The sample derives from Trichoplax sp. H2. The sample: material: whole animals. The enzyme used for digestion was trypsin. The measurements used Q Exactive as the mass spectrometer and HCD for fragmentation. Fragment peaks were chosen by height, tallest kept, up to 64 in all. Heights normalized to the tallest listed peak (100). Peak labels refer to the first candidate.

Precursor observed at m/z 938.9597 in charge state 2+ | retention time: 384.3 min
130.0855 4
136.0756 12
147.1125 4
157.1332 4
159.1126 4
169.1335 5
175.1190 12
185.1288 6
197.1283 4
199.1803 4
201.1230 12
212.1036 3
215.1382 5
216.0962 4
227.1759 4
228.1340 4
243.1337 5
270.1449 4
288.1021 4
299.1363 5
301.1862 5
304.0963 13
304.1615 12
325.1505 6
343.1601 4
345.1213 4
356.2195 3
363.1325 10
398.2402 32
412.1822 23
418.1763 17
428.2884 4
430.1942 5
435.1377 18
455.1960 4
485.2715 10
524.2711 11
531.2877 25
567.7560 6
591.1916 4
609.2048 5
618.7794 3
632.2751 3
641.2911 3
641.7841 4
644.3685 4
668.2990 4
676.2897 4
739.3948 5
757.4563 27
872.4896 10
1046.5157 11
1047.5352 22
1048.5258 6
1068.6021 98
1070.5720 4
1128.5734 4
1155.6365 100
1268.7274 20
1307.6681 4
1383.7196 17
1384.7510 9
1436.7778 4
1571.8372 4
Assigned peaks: y1 = 175.1190 | y2 = 304.1615 | y4 = 531.2877 | y5 = 644.3685 | y6 = 757.4563 | y7 = 872.4896 | y9 = 1068.6021 | y10 = 1155.6365 | y11 = 1268.7274 | b4 = 363.1325 | b6 = 609.2048 | b3-H2O = 288.1021 | b4-H2O = 345.1213 | b6-H2O = 591.1916 | internal PV-CO = 169.1335 | internal PV = 197.1283 | internal LI-CO = 199.1803 | internal IS = 201.1230 | internal IE-CO = 215.1382 | internal LI = 227.1759 | internal IN = 228.1340 | internal IE = 243.1337 | internal GMD = 304.0963 | internal MGMD = 435.1377
Candidate: SSMGMDISPVDLINIER
Match confidence: secure
Lower-ranked matches: n/a
Calculated mass: 1875.9070 Da | Matched intensity: 59% | Bond coverage: 10 of 16 | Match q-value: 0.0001 | Precursor neutral mass: 1875.905 Da